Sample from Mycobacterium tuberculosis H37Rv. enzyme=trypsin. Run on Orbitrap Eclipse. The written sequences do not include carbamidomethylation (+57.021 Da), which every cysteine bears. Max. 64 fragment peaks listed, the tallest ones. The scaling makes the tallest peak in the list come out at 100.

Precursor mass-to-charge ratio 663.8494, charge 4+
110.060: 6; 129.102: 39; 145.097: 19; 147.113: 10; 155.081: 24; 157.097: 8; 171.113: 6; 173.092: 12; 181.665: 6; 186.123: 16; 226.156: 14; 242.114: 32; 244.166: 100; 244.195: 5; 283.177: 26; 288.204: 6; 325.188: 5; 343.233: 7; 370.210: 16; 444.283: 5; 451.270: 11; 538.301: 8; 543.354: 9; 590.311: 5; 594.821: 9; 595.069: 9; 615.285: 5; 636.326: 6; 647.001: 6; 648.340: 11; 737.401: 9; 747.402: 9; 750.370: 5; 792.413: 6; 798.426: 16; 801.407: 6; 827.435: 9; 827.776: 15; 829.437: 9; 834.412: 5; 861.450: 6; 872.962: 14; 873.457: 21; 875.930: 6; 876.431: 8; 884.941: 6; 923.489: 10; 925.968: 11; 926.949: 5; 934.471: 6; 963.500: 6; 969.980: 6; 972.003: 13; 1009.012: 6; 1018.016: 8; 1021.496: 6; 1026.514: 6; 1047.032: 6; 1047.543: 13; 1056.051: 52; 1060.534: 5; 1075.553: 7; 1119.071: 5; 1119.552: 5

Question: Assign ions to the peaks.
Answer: 129.10 -> y1-18; 145.10 -> a2; 147.11 -> y1; 155.08 -> b2-18; 157.10 -> int. VG; 173.09 -> b2; 186.12 -> int. GK; 226.16 -> y2-18; 242.11 -> b3-18; 244.17 -> y2; 283.18 -> int. PGK; 343.23 -> y3; 370.21 -> int. SPGK; 444.28 -> y4; 451.27 -> int. PGKPA; 543.35 -> y5; 648.34 -> y19(3+); 792.41 -> y15-17(2+); 798.43 -> y24(3+); 827.44 -> y25(3+); 827.78 -> y25(3+) 13C; 829.44 -> y16(2+); 872.96 -> y17(2+); 873.46 -> y17(2+) 13C; 923.49 -> y18(2+); 963.50 -> y19-17(2+); 972.00 -> y19(2+); 1047.03 -> y21-18(2+); 1047.54 -> y21-17(2+); 1056.05 -> y21(2+)

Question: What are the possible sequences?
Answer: ATSPGKPAPTSGQYRPVGGGNEVTVPK - 99%

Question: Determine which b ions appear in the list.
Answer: b2.

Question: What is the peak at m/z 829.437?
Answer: The ion y16(2+) accounts for m/z 829.437: the last 16 residues (GQYRPVGGGNEVTVPK), charge 2+.

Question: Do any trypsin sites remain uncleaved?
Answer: None present.